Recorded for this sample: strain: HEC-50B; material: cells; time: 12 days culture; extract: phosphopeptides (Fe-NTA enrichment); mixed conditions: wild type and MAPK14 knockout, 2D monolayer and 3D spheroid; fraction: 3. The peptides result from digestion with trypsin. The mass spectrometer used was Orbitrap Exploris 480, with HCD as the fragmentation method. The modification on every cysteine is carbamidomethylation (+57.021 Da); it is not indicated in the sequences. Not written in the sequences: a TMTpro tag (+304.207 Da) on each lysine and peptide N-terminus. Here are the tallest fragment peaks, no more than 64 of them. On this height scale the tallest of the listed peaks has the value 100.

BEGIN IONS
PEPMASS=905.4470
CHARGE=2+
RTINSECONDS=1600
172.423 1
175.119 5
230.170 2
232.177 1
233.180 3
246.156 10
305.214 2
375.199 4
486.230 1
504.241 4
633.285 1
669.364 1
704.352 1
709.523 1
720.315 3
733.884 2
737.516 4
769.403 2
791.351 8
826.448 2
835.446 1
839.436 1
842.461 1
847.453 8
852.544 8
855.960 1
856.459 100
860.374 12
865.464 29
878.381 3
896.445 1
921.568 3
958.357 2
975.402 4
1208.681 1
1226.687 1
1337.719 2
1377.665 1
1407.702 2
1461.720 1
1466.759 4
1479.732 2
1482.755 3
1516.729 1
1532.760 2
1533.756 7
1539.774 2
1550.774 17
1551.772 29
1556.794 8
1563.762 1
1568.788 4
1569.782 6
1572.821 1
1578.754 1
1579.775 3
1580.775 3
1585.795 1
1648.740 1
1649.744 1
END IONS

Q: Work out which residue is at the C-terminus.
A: Arginine [R].

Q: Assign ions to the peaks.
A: 175.12: y(1) +R, 246.16: y(2) +A, 375.20: y(3) +E, 504.24: y(4) +E, 633.29: y(5) +E, 720.32: y(6) +S, 791.35: y(7) +A, 958.36: y(8) +S(+79.97), 737.52: b(1) +K, 852.54: b(2) +D, 486.23: y(4)-18, 860.37: y(8)-98, 975.40: y(9)-98, 921.57: b(3)-98, 1208.68: b(6)-98, 1337.72: b(7)-98, 669.36: b(7)-98^2+, 1466.76: b(8)-98, 733.88: b(8)-98^2+, 769.40: b(9)-98^2+, 709.52: a(1), 856.46: precursor-98^2+, 896.45: precursor-18^2+, 305.21: intact tag

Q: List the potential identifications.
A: KDS(+79.97)ASEEEAR (firm)

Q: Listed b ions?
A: b1 and b2.

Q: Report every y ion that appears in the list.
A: y1, y2, y3, y4, y5, y6, y7 and y8.